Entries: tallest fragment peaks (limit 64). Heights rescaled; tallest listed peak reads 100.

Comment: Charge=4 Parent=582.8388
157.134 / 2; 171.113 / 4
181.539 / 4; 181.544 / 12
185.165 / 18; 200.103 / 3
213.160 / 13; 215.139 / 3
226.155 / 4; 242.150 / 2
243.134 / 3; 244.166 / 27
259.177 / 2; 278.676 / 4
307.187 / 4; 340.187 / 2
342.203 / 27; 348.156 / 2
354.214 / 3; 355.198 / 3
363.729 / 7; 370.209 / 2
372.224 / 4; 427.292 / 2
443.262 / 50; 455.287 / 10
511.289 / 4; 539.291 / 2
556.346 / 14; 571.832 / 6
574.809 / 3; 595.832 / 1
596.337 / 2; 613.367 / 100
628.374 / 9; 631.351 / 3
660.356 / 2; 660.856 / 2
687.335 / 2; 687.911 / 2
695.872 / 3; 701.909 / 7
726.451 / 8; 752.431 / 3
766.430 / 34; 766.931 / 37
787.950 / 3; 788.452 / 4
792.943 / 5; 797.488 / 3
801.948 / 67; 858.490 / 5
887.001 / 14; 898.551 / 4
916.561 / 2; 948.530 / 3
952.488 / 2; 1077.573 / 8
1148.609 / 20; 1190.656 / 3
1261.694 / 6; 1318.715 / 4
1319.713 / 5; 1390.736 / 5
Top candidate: VIELPVKHPELFEALGIAQPK (99%)
Modified residues: none | Calculated mass: 2327.3253 Da | Mass error: +0.3 ppm | Explained intensity: 83% | Backbone bonds with an ion: 14 of 20 | From protein: 26S proteasome regulatory subunit 8 (PSMC5, P62195) | Location: 164-184 | Peptide ends: one end was not made by the enzyme | Residues whose order the peaks leave open: V1-I2, P5-H8, P9-E10, P20-K21
Interpreted peaks: 613.367 -> y6 | 801.948 -> b14 2+ | 443.262 -> y4 | 766.931 -> b13 2+ 13C | 766.430 -> b13 2+ | 244.166 -> y2 | 342.203 -> b3 | 185.165 -> a2 | 556.346 -> y5 | 887.001 -> b16 2+ | 213.160 -> b2 | 455.287 -> b4 | 628.374 -> b11 2+ | 726.451 -> y7 | 363.729 -> y7 2+ | 701.909 -> b12 2+ | 571.832 -> b10 2+ | 858.490 -> b15 2+ | 792.943 -> b14-H2O 2+ | 511.289 -> b13 3+ | 898.551 -> b8-H2O | 307.187 -> y6 2+ | 372.224 -> y3 | 171.113 -> int(LG) | 278.676 -> y5 2+ | 226.155 -> y2-H2O | 355.198 -> y3-NH3 | 243.134 -> int(IE) | 200.103 -> int(AQ) | 215.139 -> int(IE-CO) | 354.214 -> y3-H2O | 797.488 -> y8 | 427.292 -> a4 | 687.335 -> int(PELFEA) | 916.561 -> b8 | 242.150 -> int(ALG) | 370.209 -> int(GIAQ) | 596.337 -> y6-NH3 | 340.187 -> int(ELP) | 348.156 -> int(FEA)

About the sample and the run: Sample species: Homo sapiens. Proteasomes in HCT116 cells with a biotin-tagged RPN11 subunit were crosslinked in situ with SDA and UV light. Crosslinked proteasomes were pulled down and analysed by crosslinking mass spectrometry to map interactions. Crosslinked peptides were enriched by size-exclusion and strong cation exchange fractionation. Sample details: strain: HCT116; material: cells; genotype: RPN11 biotin-TEV tagged knock-in; treatment: in situ SDA UV crosslinking. The proteins had been digested by trypsin. Tandem mass spectra were obtained on Orbitrap Eclipse.